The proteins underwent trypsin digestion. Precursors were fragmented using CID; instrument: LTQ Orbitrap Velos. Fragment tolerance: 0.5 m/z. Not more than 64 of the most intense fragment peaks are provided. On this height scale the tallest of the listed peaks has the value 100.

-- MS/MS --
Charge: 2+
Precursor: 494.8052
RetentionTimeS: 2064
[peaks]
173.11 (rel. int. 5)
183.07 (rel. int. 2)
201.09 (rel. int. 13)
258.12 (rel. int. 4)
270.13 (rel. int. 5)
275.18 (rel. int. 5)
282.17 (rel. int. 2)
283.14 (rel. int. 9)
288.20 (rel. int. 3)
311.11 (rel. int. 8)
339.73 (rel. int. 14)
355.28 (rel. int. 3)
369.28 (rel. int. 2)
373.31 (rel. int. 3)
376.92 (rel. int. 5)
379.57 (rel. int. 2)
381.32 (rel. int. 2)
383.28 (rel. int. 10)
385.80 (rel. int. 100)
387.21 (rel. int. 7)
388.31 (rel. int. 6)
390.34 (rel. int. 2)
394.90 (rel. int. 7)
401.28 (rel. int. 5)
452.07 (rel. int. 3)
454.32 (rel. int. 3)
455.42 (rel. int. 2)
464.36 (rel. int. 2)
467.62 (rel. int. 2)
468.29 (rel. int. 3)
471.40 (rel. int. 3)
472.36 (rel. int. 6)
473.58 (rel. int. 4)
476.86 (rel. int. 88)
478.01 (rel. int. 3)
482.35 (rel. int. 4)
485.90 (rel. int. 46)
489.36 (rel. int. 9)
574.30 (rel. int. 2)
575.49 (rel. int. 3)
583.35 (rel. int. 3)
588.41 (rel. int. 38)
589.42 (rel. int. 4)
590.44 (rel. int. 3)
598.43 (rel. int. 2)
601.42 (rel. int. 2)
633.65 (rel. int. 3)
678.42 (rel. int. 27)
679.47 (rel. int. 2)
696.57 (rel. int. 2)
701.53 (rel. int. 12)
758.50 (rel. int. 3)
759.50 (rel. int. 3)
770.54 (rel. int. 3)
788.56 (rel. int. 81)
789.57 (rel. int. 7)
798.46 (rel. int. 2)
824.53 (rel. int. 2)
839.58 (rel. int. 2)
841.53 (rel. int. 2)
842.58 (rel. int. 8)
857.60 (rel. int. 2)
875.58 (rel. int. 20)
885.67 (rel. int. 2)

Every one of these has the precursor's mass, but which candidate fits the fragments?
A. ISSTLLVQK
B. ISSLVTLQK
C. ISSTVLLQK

B, namely ISSLVTLQK. A count of matched b and y ions gives 8 for A, 13 for B and 10 for C.

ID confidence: almost certain, 99%
Fragment ions:
173.11,a2
183.07,b2-H2O
201.09,b2
270.13,b3-H2O
275.18,y2
288.20,b3
373.31,a4
383.28,b4-H2O
385.80,y7-H2O^2+
388.31,y3
401.28,b4
471.40,y4-H2O
482.35,b5-H2O
485.90,precursor-H2O^2+
489.36,y4
583.35,b6-H2O
588.41,y5
589.42,y5 isotope
601.42,b6
701.53,y6
770.54,y7-H2O
788.56,y7
789.57,y7 isotope
824.53,b8-H2O
842.58,b8
857.60,y8-H2O
875.58,y8